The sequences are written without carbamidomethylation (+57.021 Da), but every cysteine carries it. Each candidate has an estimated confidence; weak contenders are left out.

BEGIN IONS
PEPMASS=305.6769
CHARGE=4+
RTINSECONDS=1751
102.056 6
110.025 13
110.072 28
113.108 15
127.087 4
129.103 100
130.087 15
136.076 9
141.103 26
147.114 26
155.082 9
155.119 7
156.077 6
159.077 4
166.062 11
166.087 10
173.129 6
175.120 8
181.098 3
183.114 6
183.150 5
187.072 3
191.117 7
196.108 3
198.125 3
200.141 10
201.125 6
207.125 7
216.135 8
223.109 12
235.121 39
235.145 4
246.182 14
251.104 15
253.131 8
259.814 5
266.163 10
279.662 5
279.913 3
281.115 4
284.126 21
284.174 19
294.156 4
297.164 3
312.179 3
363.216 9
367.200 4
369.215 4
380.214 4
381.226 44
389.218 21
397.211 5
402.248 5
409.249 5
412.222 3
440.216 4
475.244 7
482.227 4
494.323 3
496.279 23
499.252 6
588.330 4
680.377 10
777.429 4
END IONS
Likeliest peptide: NLSKPGEIPHK, secure, 99%
Explained intensity: 51%
Species: Candida albicans
Precursor neutral mass: 1218.678 Da
Order taken from the database: L2-K4, E7-I8
Labelled peaks:
102.056: immonium E
110.072: immonium H
129.103: y1-H2O
130.087: y1-NH3
147.114: y1
191.117: y3++
200.141: a2
259.814: y7+++
266.163: y2-H2O
284.126: int. PGE
284.174: y2
312.179: y5++
363.216: y3-H2O
369.215: y10+++
380.214: y7-H2O++
381.226: y3
389.218: y7++
397.211: int. PGEI
412.222: int. KPGE
680.377: y6
777.429: y7

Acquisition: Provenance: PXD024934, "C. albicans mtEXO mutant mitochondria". Sample species: Candida albicans. Recorded for this sample: material: isolated mitochondria; extract: FASP trypsin digest. Proteins were subjected to digestion with trypsin. Precursors were fragmented using HCD; instrument: LTQ Orbitrap Elite.